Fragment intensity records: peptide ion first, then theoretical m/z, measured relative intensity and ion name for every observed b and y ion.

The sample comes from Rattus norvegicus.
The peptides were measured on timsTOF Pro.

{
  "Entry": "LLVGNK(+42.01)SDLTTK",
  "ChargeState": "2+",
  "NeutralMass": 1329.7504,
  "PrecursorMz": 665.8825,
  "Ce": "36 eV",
  "masses": [227.1754, 248.1605, 326.2438, 349.2082, 383.2653, 462.2922, 497.3082, 577.3192, 664.3512, 667.4138, 754.4457, 834.4567, 869.4727, 948.4996, 982.5568, 1005.5211, 1083.6045, 1104.5895, 1217.6736],
  "heights": [476, 386, 420, 309, 326, 274, 382, 313, 703, 506, 210, 540, 159, 343, 120, 999, 154, 759, 167],
  "annotation": ["b2", "y2", "b3", "y3", "b4", "y4", "b5", "y5", "y6", "b6", "b7", "y7", "b8", "y8", "b9", "y9", "b10", "y10", "y11"]
}

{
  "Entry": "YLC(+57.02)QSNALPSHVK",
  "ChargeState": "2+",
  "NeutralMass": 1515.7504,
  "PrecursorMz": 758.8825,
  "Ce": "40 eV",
  "masses": [246.1812, 437.1853, 565.2439, 567.3250, 652.2759, 680.4090, 751.4461, 766.3188, 837.3560, 865.4890, 950.4400, 952.5211, 1080.5796, 1134.5248, 1240.6102],
  "heights": [844, 409, 209, 836, 708, 999, 672, 563, 327, 182, 327, 418, 309, 663, 191],
  "annotation": ["y2", "b3", "b4", "y5", "b5", "y6", "y7", "b6", "b7", "y8", "b8", "y9", "y10", "b10", "y11"]
}

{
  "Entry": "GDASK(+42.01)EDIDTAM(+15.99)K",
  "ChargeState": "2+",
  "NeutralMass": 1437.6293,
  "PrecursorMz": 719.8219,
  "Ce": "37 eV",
  "masses": [244.0928, 294.1482, 331.1248, 365.1853, 466.2330, 501.2303, 581.2599, 630.2729, 694.3440, 745.2999, 809.3710, 858.3840, 938.4135, 973.4109, 1074.4586, 1108.5190, 1145.4957, 1195.5511, 1292.5311],
  "heights": [107, 184, 139, 427, 429, 221, 690, 525, 375, 221, 930, 339, 999, 180, 26, 212, 51, 197, 124],
  "annotation": ["b3", "y2", "b4", "y3", "y4", "b5", "y5", "b6", "y6", "b7", "y7", "b8", "y8", "b9", "b10", "y9", "b11", "y10", "b12"]
}

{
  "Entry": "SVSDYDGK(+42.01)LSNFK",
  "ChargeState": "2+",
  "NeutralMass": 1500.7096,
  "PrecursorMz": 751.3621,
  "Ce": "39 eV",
  "masses": [294.1812, 389.1667, 408.2242, 495.2562, 552.2300, 608.3402, 667.2570, 724.2784, 778.4457, 835.4672, 894.3840, 950.4942, 1007.4680, 1113.5575, 1228.5845, 1315.6165],
  "heights": [999, 339, 234, 660, 358, 412, 188, 298, 385, 536, 261, 605, 243, 257, 266, 463],
  "annotation": ["y2", "b4", "y3", "y4", "b5", "y5", "b6", "b7", "y6", "y7", "b8", "y8", "b9", "y9", "y10", "y11"]
}

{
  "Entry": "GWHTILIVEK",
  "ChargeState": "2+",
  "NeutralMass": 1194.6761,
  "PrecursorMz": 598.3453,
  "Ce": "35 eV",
  "masses": [276.1554, 375.2238, 381.1670, 482.2146, 488.3079, 595.2987, 601.3920, 708.3828, 714.4760, 815.5237, 821.4669, 920.5353, 952.5826],
  "heights": [851, 462, 879, 537, 416, 999, 583, 943, 518, 749, 426, 490, 527],
  "annotation": ["y2", "y3", "b3", "b4", "y4", "b5", "y5", "b6", "y6", "y7", "b7", "b8", "y8"]
}